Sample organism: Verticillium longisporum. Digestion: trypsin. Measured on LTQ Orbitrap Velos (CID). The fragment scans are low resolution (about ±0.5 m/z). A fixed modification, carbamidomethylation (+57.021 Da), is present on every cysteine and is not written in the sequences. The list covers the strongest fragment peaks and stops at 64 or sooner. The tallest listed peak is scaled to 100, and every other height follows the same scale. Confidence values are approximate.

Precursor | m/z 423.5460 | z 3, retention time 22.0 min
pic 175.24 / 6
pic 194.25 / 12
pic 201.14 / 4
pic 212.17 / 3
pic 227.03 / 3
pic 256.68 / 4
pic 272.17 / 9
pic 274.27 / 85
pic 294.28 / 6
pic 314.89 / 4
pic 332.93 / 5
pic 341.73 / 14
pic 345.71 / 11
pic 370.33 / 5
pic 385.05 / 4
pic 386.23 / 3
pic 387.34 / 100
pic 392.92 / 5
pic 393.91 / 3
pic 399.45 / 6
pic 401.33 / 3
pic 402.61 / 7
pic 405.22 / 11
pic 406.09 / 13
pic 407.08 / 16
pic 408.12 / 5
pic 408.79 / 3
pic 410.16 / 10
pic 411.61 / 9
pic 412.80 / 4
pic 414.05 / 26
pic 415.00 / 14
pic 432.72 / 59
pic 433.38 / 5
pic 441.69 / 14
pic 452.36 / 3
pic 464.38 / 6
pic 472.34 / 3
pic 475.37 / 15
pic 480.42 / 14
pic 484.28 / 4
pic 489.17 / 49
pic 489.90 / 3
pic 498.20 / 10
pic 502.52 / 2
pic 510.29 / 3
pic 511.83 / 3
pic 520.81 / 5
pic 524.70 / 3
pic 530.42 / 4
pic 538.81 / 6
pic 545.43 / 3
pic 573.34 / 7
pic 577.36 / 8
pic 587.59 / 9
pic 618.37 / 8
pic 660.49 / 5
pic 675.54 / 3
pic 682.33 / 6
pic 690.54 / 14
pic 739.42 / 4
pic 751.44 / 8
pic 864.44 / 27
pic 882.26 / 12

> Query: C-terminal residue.
Arginine (R)

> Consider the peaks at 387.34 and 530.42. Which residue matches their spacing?
Gap: 143.08 | Match: glutamate (E) with methylation | Residue mass: 143.06

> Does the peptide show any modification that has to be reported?
Yes. To be listed: methylation on E8.

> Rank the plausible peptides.
DIHNSDGE[Methyl]IVR
Reliability: 0.90
Other possibilities: none

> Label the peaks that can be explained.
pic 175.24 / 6 y1
pic 194.25 / 12 y3^2
pic 201.14 / 4 a2
pic 212.17 / 3 ?
pic 227.03 / 3 ?
pic 256.68 / 4 ?
pic 272.17 / 9 ?
pic 274.27 / 85 y2
pic 294.28 / 6 y5^2
pic 314.89 / 4 ?
pic 332.93 / 5 ?
pic 341.73 / 14 b6^2
pic 345.71 / 11 ?
pic 370.33 / 5 ?
pic 385.05 / 4 ?
pic 386.23 / 3 ?
pic 387.34 / 100 y3
pic 392.92 / 5 ?
pic 393.91 / 3 ?
pic 399.45 / 6 ?
pic 401.33 / 3 ?
pic 402.61 / 7 ?
pic 405.22 / 11 ?
pic 406.09 / 13 ?
pic 407.08 / 16 ?
pic 408.12 / 5 ?
pic 408.79 / 3 ?
pic 410.16 / 10 ?
pic 411.61 / 9 ?
pic 412.80 / 4 ?
pic 414.05 / 26 ?
pic 415.00 / 14 ?
pic 432.72 / 59 b8-H2O^2
pic 433.38 / 5 ?
pic 441.69 / 14 b8^2
pic 452.36 / 3 ?
pic 464.38 / 6 ?
pic 472.34 / 3 ?
pic 475.37 / 15 ?
pic 480.42 / 14 b4
pic 484.28 / 4 ?
pic 489.17 / 49 b9-H2O^2
pic 489.90 / 3 ?
pic 498.20 / 10 b9^2
pic 502.52 / 2 ?
pic 510.29 / 3 ?
pic 511.83 / 3 ?
pic 520.81 / 5 y9^2
pic 524.70 / 3 ?
pic 530.42 / 4 y4
pic 538.81 / 6 ?
pic 545.43 / 3 ?
pic 573.34 / 7 ?
pic 577.36 / 8 y10^2
pic 587.59 / 9 y5
pic 618.37 / 8 ?
pic 660.49 / 5 ?
pic 675.54 / 3 ?
pic 682.33 / 6 b6
pic 690.54 / 14 ?
pic 739.42 / 4 b7
pic 751.44 / 8 ?
pic 864.44 / 27 b8-H2O
pic 882.26 / 12 b8

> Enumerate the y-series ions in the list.
y1, y2, y3, y4, y5, y9 and y10.

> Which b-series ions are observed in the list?
b4, b6, b7, b8 and b9.

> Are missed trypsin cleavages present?
There are none.